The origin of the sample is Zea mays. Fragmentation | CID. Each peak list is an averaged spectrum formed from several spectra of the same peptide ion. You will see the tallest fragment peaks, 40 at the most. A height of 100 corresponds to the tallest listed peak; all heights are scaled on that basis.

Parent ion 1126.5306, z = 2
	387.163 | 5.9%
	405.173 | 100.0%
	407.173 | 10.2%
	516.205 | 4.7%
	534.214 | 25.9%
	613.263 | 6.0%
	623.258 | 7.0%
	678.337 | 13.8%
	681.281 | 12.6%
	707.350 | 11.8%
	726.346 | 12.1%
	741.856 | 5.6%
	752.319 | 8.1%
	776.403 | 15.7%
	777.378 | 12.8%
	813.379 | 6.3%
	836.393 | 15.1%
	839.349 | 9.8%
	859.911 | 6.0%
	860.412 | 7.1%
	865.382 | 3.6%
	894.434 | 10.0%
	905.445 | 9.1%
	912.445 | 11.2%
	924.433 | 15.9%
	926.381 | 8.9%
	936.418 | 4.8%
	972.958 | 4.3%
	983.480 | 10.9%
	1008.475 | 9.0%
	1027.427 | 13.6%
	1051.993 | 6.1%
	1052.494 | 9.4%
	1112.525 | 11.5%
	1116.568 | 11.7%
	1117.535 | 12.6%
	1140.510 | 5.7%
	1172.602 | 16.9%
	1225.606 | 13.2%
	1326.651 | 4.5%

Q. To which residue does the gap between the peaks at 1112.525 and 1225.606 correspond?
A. The spacing comes out at 113.081. That corresponds to leucine or isoleucine (L/I), residue mass 113.084.

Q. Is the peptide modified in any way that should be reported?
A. None to report.

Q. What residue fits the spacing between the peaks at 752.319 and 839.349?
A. The gap equals 87.030 and corresponds to serine (S), which has a residue mass of 87.032.

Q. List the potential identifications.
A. AFHEQLSVAEITSSAFEPASM
Estimated confidence: 99%

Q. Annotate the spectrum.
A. y(4) at 405.173, y(5) at 534.214, y(6) at 681.281, y(7) at 752.319, y(8) at 839.349, y(9) at 926.381, y(10) at 1027.427, y(11) at 1140.510, b(5) at 613.263, b(6) at 726.346, b(7) at 813.379, b(8) at 912.445, b(9) at 983.480, b(10) at 1112.525, b(11) at 1225.606, b(12) at 1326.651, b(13)(2+) at 707.350, b(16)(2+) at 859.911, b(17)(2+) at 924.433, b(18)(2+) at 972.958, b(19)(2+) at 1008.475, b(20)(2+) at 1051.993, y(4)-H2O at 387.163, y(5)-H2O at 516.205, b(8)-H2O at 894.434, b(14)-H2O(2+) at 741.856, b(15)-H2O(2+) at 777.378, b(16)(2+) isotope at 860.412, b(20)(2+) isotope at 1052.494

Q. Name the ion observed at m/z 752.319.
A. Peak at m/z 752.319, assigned y(7): the last 7 residues (AFEPASM), charge 1+.

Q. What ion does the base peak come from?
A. The m/z 405.173 peak is y(4), meaning the last 4 residues (PASM), charge 1+.